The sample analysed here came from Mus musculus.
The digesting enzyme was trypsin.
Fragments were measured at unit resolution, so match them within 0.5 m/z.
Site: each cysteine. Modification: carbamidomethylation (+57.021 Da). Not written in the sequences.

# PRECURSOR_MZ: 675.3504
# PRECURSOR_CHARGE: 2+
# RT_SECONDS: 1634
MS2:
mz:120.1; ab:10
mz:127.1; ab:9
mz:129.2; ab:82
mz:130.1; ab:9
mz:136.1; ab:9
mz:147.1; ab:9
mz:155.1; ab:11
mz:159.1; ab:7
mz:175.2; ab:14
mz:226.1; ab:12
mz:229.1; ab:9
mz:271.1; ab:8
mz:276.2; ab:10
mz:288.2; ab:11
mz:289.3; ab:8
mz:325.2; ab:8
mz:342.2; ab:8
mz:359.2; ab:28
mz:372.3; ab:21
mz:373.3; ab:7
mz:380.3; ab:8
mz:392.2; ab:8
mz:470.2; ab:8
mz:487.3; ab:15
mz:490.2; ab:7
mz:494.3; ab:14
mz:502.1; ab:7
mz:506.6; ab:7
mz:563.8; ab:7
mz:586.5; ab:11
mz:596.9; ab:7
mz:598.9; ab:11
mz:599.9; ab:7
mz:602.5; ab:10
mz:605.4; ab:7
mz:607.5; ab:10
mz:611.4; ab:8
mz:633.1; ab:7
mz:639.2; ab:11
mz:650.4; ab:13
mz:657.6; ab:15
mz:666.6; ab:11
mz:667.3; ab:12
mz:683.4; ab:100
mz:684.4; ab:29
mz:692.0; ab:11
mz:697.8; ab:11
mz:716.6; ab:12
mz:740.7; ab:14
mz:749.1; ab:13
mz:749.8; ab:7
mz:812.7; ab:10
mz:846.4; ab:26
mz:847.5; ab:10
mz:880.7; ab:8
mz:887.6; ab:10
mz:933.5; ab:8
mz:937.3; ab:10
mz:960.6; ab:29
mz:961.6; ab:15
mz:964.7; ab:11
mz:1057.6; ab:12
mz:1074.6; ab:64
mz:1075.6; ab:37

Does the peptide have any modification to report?
No modifications to list.

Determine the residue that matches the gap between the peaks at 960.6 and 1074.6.
The difference is 114.0, which corresponds to asparagine (N), residue mass 114.0.

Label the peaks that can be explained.
136.1 immonium Y; 175.2 y1; 276.2 b2; 359.2 y3; 372.3 b3-H2O; 470.2 y4-NH3; 487.3 y4 or b4-NH3; 586.5 y5; 650.4 b5-NH3; 666.6 parent-H2O++; 667.3 b5; 683.4 y6; 684.4 y6 isotope; 846.4 y7 or b7-NH3; 960.6 y8; 961.6 y8 isotope; 1074.6 y9; 1075.6 y9 isotope

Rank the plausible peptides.
FKNNYPVQPSR
Reliability: 99%
Other candidates: none close